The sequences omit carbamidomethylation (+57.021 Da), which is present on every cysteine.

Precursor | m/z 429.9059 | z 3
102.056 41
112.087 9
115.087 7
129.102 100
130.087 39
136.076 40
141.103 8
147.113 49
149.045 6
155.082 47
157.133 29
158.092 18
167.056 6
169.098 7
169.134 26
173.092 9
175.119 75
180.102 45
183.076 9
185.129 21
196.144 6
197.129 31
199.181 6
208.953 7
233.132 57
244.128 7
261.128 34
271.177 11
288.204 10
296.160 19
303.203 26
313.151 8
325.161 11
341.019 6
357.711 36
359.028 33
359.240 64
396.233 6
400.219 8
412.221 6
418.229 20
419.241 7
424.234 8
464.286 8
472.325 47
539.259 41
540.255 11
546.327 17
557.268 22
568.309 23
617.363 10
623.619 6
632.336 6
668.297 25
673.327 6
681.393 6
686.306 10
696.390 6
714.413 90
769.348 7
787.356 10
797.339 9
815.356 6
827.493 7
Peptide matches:
1) EALM(ox)IPAKDGVK | confident, 99%
PTMs: oxidation on M4
Formula: C56H98N14O18S
Precursor error: +4.2 ppm
Share of listed intensity explained: 37%
From protein: Adenosine deaminase 2 (ADA2, Q9NZK5)
Location: 339-350
Species: Homo sapiens
Matched peaks: 147.113 (y1) | 303.203 (y3) | 418.229 (y4) | 546.327 (y5) | 617.363 (y6) | 714.413 (y7) | 357.711 (y7^2) | 827.493 (y8) | 129.102 (y1-18) | 130.087 (y1-17) | 400.219 (y4-18) | 183.076 (b2-18) | 296.160 (b3-18) | 102.056 (a1) | 173.092 (a2) | 424.234 (parent-17^3) | 412.221 (internal PAKD) | 568.309 (internal PAKDGV)

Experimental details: Taxon: Homo sapiens. Experimental condition: material: peripheral blood mononuclear cells; treatment: inflammatory stimulation; extract: cytoplasmic protein fraction; method: Q Exactive, shotgun LC-MS/MS. Protein cleavage by trypsin. Fragmentation: HCD.